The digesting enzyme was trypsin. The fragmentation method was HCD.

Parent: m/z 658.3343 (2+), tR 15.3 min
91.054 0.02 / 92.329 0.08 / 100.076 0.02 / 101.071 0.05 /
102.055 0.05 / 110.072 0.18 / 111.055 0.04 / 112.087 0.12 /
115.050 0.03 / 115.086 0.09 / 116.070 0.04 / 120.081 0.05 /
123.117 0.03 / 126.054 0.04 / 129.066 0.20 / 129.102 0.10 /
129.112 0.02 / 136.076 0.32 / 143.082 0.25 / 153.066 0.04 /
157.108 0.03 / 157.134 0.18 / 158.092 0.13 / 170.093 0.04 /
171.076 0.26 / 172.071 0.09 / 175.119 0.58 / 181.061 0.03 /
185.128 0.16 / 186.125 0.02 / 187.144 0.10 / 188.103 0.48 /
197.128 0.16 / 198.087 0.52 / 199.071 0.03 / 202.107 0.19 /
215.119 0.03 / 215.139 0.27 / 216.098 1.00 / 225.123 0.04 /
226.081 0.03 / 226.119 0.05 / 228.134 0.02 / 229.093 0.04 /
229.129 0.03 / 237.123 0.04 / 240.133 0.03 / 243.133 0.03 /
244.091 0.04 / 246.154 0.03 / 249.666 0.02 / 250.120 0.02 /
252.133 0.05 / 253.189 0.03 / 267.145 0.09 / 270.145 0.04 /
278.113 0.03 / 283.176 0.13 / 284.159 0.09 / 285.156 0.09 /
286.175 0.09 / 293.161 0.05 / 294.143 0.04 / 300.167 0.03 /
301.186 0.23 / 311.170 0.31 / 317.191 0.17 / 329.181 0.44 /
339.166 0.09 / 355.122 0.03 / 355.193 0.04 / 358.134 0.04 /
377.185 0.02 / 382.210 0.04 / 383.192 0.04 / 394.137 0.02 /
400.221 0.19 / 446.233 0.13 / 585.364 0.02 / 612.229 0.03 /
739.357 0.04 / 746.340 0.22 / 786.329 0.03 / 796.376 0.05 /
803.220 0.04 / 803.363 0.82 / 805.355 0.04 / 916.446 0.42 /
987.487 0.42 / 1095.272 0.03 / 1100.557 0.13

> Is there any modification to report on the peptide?
No modification to report.

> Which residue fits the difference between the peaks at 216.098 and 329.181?
The interval measures 113.083 and matches leucine or isoleucine (L/I), residue mass 113.084.

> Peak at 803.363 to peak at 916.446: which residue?
For a gap of 113.083, the match is leucine or isoleucine (L/I), with residue mass 113.084.

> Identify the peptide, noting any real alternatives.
{"NTLAIGGNEEAAR": "secure, 99%"}

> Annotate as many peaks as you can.
102.06: imm. E
112.09: imm. R-17
115.05: internal-GG
115.09: internal-AA-28
129.11: imm. R
143.08: internal-AA
157.11: y1-18
157.13: internal-LA-28
158.09: y1-17
172.07: internal-GN
175.12: y1
185.13: internal-LA
187.14: internal-TL-28
188.10: a2
197.13: internal-TL-18
198.09: b2-18
199.07: b2-17
215.14: internal-TL
216.10: b2
226.08: internal-NE-18
228.13: internal-IGG
229.09: internal-GGN
229.13: y2-17
244.09: internal-NE
246.15: y2
286.18: internal-TLA
300.17: y3-17
301.19: a3
311.17: b3-18
317.19: y3
329.18: b3
358.13: internal-GGNE
382.21: b4-18
383.19: b4-17
400.22: b4
446.23: y4
746.34: y7
786.33: y8-17
803.36: y8
916.45: y9
987.49: y10
1100.56: y11

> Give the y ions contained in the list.
y1, y2, y3, y4, y7, y8, y9, y10 and y11.

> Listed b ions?
b2, b3 and b4.